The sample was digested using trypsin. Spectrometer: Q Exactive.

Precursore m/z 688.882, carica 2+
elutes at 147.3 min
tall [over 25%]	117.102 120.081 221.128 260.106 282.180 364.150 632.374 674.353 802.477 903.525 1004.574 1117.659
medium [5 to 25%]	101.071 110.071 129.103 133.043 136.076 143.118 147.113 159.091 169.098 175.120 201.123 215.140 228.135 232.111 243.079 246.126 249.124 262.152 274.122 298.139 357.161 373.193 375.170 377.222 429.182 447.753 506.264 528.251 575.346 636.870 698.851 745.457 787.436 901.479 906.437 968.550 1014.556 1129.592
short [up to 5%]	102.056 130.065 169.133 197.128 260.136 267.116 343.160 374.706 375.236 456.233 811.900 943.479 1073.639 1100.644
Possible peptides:
  VC(cam)LTTGLGSLLSR, 99%
Modified residues: carbamidomethylation on C2
Molecular formula: C58H105N17O19S
Calculated mass: 1375.7493 Da
Share of listed intensity explained: 54%
Observed mass: 1375.749 Da
Assignments: 175.120 y1, 262.152 y2, 375.236 y3, 575.346 y5, 632.374 y6, 745.457 y7, 802.477 y8, 903.525 y9, 1004.574 y10, 1117.659 y11, 260.106 b2, 373.193 b3, 456.233 b4-H2O, 232.111 a2, 197.128 internal-LT-H2O, 201.123 internal-SL, 215.140 internal-LT, 228.135 internal-GLG, 246.126 internal-C(cam)L-CO, 274.122 internal-C(cam)L, 357.161 internal-C(cam)LT-H2O, 375.170 internal-C(cam)LT, 133.043 immonium C(cam)